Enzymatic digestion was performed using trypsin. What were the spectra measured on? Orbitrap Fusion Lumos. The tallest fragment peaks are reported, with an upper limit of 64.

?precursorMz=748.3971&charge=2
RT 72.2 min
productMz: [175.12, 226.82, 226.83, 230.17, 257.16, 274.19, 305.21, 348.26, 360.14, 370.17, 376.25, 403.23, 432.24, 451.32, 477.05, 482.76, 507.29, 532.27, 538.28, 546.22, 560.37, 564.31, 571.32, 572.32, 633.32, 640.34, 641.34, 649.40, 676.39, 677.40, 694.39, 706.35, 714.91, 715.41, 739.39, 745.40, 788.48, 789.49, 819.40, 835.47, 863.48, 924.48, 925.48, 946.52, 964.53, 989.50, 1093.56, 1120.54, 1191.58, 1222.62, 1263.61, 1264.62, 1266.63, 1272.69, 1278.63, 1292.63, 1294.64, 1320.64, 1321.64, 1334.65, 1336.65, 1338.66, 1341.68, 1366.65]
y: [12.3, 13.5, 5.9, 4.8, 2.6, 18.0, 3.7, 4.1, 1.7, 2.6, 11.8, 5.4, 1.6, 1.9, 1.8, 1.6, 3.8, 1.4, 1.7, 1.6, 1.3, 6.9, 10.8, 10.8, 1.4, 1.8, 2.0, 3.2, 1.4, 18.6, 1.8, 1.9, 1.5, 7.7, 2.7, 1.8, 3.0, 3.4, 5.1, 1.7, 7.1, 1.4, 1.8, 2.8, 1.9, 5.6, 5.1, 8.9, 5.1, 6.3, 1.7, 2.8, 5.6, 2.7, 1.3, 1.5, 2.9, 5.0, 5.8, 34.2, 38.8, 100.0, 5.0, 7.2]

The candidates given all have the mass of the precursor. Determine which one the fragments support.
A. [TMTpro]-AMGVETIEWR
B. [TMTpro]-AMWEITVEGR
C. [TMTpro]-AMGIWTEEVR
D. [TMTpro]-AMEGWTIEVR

Choice C ([TMTpro]-AMGIWTEEVR).

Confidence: near certain, 99%
Peak identities:
ion	m/z
y1	175.12
y2-NH3	257.16
y2	274.19
intact tag	305.21
a1	348.26
internal TEE	360.14
b1	376.25
y3	403.23
b2	507.29
y4	532.27
internal WTEE	546.22
b3	564.31
y5	633.32
a4	649.40
b4	677.40
prec-H2O++	739.39
y6	819.40
a5	835.47
b5	863.48
b6-H2O	946.52
b6	964.53
y8	989.50
b7	1093.56
y9	1120.54
b8	1222.62